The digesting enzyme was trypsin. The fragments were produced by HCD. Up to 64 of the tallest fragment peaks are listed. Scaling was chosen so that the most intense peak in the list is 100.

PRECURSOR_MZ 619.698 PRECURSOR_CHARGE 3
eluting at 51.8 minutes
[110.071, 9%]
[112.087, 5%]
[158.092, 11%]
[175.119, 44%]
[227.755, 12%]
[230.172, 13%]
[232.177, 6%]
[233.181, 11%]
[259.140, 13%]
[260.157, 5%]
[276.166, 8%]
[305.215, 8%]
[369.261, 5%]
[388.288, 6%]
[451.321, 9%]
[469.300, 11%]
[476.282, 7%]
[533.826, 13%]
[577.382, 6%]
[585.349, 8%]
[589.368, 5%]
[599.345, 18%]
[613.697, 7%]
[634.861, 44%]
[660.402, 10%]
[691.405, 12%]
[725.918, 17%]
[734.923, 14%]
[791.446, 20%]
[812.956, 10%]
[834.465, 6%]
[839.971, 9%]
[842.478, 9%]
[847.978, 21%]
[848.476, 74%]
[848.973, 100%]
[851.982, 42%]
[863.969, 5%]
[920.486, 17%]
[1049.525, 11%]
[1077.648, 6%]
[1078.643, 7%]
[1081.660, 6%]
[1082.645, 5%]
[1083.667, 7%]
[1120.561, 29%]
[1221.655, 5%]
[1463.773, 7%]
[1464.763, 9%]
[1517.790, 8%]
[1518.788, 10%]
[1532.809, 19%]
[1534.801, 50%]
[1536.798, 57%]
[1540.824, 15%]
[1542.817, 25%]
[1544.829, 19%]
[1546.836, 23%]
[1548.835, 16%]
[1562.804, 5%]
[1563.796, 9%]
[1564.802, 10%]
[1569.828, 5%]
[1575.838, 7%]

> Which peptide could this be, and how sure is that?
[TMTpro]-K[TMTpro]AEEMALSLTR - 99%

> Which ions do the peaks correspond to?
y1: 175.12
y2: 276.17
y4: 476.28
y5: 589.37
y6: 660.40
y7: 791.45
y8: 920.49
y9: 1049.53
y10: 1120.56
b1++: 369.26
b3++: 469.30
b4++: 533.83
b5++: 599.35
b6++: 634.86
b7++: 691.41
b8++: 734.92
y1-NH3: 158.09
y2-NH3: 259.14
b8-H2O++: 725.92
precursor-H2O+++: 613.70
R-NH3 immonium: 112.09
whole tag: 305.22